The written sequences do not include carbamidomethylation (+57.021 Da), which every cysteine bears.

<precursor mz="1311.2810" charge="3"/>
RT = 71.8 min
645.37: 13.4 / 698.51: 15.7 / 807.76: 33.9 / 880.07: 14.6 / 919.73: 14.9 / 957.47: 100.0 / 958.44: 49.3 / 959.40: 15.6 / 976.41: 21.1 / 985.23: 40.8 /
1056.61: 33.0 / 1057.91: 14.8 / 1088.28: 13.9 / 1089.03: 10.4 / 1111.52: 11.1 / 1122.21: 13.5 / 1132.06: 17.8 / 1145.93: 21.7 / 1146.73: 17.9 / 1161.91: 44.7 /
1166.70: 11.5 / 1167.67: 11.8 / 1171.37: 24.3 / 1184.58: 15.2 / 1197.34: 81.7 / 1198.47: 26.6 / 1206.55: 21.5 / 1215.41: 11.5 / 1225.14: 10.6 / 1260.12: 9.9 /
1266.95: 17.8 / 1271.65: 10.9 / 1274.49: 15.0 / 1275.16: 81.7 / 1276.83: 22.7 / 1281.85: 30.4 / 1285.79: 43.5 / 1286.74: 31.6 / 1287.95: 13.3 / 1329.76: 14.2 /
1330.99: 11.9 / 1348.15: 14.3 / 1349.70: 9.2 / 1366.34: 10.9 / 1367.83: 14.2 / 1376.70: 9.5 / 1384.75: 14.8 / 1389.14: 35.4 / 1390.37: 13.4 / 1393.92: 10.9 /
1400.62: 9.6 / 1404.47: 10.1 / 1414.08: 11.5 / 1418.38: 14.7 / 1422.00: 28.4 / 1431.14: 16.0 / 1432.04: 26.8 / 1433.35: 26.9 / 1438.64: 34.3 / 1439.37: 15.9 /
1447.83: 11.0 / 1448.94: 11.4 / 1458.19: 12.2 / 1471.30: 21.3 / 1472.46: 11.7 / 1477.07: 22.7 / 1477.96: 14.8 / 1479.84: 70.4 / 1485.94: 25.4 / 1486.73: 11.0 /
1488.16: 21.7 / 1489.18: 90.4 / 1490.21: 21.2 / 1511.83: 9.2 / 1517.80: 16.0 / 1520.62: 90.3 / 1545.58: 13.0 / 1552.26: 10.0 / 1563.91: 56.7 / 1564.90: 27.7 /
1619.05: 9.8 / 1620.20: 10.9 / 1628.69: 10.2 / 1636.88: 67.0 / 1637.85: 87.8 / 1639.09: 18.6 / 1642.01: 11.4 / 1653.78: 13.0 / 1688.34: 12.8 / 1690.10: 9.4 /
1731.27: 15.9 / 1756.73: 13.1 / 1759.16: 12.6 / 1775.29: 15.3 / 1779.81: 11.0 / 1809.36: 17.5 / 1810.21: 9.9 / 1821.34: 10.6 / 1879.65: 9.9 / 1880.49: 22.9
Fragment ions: 698.51 y5 | 807.76 b8 | 957.47 y8 | 958.44 y8 M+1 | 1056.61 y9 | 1166.70 y10-H2O | 1167.67 y10-NH3 | 1184.58 y10 | 1285.79 y11 | 1286.74 y11 M+1 | 1384.75 b14 | 1389.14 y26++ | 1438.64 b29++ | 1485.94 y13 | 1636.88 y31++ | 1642.01 b17 | 1759.16 y16 | 1879.65 b37++
Rank 1: SEVASSVFSSSSTQGVTNHAPLSGESLTQVGSDCYTVR - 0.90
Calculated monoisotopic mass: 3930.8178 Da
Protein's organism: Homo sapiens
Order not fixed by the main ion series: S1-V7, T13-Q14, G15-T17, N18-L22, S23-E25, S26-L27, G31-D33, C34-V37

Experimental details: Sample origin: Homo sapiens. Sample conditions: strain: 38HK (HPV38 E6/E7-transformed keratinocytes); material: nuclear protein extract; extract: tandem affinity purification (IgG then calmodulin). Protein cleavage by trypsin. Acquisition: CID on LTQ Orbitrap Elite. Fragment m/z values are accurate only to about 0.5.